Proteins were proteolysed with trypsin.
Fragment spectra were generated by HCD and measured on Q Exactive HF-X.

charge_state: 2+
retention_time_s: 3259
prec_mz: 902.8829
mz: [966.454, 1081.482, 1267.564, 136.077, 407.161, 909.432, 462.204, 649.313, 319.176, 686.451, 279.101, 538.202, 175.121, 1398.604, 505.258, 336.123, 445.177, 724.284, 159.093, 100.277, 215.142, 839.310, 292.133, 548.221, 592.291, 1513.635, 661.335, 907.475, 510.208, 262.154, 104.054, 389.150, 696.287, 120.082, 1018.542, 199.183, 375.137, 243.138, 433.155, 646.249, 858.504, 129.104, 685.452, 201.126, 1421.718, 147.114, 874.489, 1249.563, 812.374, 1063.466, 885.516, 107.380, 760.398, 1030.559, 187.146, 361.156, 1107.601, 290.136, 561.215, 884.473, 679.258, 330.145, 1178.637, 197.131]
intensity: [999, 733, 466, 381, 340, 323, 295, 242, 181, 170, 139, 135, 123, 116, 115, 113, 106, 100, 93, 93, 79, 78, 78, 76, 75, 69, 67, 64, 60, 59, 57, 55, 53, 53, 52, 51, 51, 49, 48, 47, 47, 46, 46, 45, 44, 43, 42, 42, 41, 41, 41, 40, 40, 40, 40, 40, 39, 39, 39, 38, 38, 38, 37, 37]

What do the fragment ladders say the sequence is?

Converting the precursor at m/z 902.8829 (2+) to neutral mass gives 1803.751 Da.

With water plus a proton (19.018) as the starting point, the y ladder from the C-terminus reads:
y1 175.121: +156.103 = R
y2 262.154: +87.033 = S
y3 319.176: +57.022 = G
y4 505.258: +186.082 = W
y5 592.291: +87.033 = S
y6 649.313: +57.022 = G
y7 812.374: +163.061 = Y
y8 909.432: +97.058 = P
y9 966.454: +57.022 = G
y10 1081.482: +115.028 = D
y11 1267.564: +186.082 = W
y12 1398.604: +131.040 = M
y13 1513.635: +115.031 = D
MH+ minus the last y ion: 291.12 = a gap that fits Q + Y (order open)

The b series goes from the N-terminus, and its starting value is a proton (1.007):
b? 292.133: +291.126 = a gap that fits Q + Y (order open)
b? 407.161: +115.028 = D
b? 538.202: +131.041 = M
b? 724.284: +186.082 = W
b? 839.310: +115.026 = D

Putting the steps together: {291.126}DMWDGPYGSWGSR. This is not a full sequence.

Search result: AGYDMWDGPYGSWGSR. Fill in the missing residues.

291.126: AGY, 291.122 by calculation
The peptide's calculated mass is 1803.731 Da.

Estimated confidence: very strong, 99%
Peak identities: M immonium (104.05); Y immonium (136.08); W immonium (159.09); y1 (175.12); y2 (262.15); int(YD) (279.10); b3 (292.13); y3 (319.18); int(GYD) (336.12); b4-H2O (389.15); b4 (407.16); y4 (505.26); a5 (510.21); b5 (538.20); y5 (592.29); y6 (649.31); a6 (696.29); b6 (724.28); y7 (812.37); b7 (839.31); y8 (909.43); y9 (966.45); y10-H2O (1063.47); y10 (1081.48); y11-H2O (1249.56); y11 (1267.56); y12 (1398.60); y13 (1513.64)
Further peaks fit a co-eluting peptide: IEAAGGEASLFVGDVQSR/2 at m/z 903.47, with b2 (243.14); y6 (661.34); y8 (907.48); y11 (1178.64); y14 (1421.72)